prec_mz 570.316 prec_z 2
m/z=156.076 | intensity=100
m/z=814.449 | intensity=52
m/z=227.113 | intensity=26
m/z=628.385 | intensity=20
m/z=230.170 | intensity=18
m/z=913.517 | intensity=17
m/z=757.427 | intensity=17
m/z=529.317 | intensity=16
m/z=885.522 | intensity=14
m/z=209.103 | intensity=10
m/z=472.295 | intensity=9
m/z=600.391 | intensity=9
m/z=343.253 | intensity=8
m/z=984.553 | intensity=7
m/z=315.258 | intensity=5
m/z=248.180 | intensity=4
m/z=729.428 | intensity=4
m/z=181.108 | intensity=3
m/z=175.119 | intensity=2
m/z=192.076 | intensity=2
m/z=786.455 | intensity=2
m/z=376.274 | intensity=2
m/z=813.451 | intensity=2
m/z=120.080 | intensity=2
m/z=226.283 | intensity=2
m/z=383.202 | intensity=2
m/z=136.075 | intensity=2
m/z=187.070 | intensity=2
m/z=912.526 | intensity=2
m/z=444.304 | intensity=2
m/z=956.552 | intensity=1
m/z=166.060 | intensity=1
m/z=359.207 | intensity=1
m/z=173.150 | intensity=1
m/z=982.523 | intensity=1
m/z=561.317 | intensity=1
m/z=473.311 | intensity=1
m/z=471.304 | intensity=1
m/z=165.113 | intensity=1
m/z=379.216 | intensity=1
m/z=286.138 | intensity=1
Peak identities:
y1	156.076
internal-EG	187.070
y2-H2O	209.103
y2	227.113
tag ion	230.170
internal-EGV	286.138
a1	315.258
b1	343.253
y4	383.202
a2	444.304
b2	472.295
b3	529.317
a4	600.391
b4	628.385
a5	729.428
b5	757.427
a6	786.455
b6	814.449
a7	885.522
b7	913.517
a8	956.552
b8	984.553
Best candidate: (tmt)-LEGVEGVAH [99%]
Formula: C47[13C]4H83N12[15N]O16
Calculated mass: 1138.6185 Da
Cleavages seen: 8 of 8
Species: Homo sapiens
Neutral mass: 1138.617 Da
Order not shown by the fragments: none

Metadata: The sample was sourced from Homo sapiens. Sample details: strain: SaOS-2; material: osteosarcoma cells; tmt mix: MST4 overexpression and empty vector control, three replicates each. Digestion protease: trypsin. The measurements used Orbitrap Fusion as the mass spectrometer and HCD for fragmentation.